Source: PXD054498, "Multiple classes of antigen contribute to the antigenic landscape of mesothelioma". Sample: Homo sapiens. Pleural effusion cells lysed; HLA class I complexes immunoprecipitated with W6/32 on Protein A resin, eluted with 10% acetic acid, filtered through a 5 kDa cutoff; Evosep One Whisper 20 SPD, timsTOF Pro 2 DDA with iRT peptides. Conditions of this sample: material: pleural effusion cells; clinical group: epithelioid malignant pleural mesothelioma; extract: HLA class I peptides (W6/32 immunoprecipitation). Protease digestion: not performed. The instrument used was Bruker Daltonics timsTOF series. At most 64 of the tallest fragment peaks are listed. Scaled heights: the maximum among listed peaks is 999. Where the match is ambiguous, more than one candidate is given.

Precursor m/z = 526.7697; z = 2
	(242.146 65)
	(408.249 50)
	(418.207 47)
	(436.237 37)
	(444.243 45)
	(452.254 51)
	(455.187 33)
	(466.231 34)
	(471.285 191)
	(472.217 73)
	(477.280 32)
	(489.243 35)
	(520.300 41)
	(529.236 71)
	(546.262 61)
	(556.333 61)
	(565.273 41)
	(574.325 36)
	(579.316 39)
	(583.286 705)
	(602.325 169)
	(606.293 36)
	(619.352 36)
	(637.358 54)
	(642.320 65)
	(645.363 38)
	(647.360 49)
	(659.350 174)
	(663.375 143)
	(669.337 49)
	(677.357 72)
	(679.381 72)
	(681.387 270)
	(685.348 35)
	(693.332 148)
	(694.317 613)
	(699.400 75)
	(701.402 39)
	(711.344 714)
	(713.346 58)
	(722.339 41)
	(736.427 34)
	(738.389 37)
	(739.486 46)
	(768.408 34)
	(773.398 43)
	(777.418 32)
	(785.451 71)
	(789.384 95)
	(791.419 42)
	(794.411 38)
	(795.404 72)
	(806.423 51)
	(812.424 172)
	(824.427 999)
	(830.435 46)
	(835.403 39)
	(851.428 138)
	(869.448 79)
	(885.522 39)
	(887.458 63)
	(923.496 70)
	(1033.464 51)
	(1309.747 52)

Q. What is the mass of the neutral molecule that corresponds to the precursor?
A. Taking the proton mass 1.00728 off the m/z and then multiplying by 2 gives 1051.525 Da.

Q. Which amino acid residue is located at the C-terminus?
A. Phenylalanine, written F.

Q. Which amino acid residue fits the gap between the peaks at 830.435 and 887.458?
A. Difference 57.023, in line with glycine (G) (residue mass 57.021).

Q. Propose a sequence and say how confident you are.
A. EVLQKTMGF
Estimated confidence: confident, 99%
Alternative assignments: none found

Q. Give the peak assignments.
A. 455.187 is y4, 583.286 is y5, 711.344 is y6, 824.427 is y7, 923.496 is y8, 699.400 is b6, 830.435 is b7, 887.458 is b8, 565.273 is y5-H2O, 693.332 is y6-H2O, 694.317 is y6-NH3, 806.423 is y7-H2O, 681.387 is b6-H2O, 812.424 is b7-H2O, 869.448 is b8-H2O, 242.146 is LQ internal, 418.207 is KTMG internal, 471.285 is LQKT internal, 489.243 is QKTM internal

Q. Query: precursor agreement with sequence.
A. From the calculated m/z, 526.7759, an error of -11.7 ppm follows.

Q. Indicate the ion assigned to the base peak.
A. The annotation at m/z 824.427 is y7, which stands for the last 7 residues (LQKTMGF), charge 1+.

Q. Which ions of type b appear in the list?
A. b6, b7 and b8.

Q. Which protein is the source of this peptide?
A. Importin-7 (IPO7, O95373), residues 406 to 414.